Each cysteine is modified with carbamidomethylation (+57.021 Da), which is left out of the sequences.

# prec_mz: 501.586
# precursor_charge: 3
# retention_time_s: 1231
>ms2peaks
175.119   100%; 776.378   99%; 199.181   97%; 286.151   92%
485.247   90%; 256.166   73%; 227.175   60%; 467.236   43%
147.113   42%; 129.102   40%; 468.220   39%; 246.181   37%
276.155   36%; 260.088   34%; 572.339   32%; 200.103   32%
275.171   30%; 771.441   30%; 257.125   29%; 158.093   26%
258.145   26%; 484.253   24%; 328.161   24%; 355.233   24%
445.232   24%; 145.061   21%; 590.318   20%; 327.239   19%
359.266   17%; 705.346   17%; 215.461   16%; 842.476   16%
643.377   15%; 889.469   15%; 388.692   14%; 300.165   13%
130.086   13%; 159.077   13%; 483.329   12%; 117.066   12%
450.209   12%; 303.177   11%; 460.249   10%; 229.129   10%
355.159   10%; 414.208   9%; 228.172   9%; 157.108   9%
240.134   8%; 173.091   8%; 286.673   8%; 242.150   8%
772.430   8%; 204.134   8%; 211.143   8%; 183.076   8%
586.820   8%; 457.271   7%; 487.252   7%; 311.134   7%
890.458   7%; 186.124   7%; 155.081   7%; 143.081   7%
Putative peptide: SGDATASAAGAAPAKEK
Conf.: 99%
Modifications: none; Chemical formula: C61H103N19O25; Calculated monoisotopic mass: 1501.7372 Da; Share of listed intensity explained: 21%; Bond coverage: 9 of 16; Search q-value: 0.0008; Protein match: Triose or hexose phosphate / phosphate translocator (Esi_0028_0030, D8LJY5); Residues: 90-106; Organism: Ectocarpus siliculosus; Residues whose order the peaks leave open: S1-G2, T5-A8, G10-A11, P13-K15
Peak assignments: 117.066 (a2) | 129.102 (y1-H2O) | 130.086 (y1-NH3) | 145.061 (b2) | 147.113 (y1) | 258.145 (y2-H2O) | 260.088 (b3) | 276.155 (y2) | 286.673 (y5++) | 457.271 (y4-H2O) | 572.339 (y5) | 586.820 (y13++) | 643.377 (y6) | 771.441 (y8) | 842.476 (y9)

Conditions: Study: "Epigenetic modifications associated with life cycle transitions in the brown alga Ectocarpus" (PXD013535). The sample was taken from Ectocarpus siliculosus. The sample: strain: Ec32; material: histones from isolated nuclei; extract: acid-extracted histones, SDS-PAGE gel band, protease digest. The digest was prepared with trypsin. Precursors were fragmented using HCD; instrument: Q Exactive HF-X.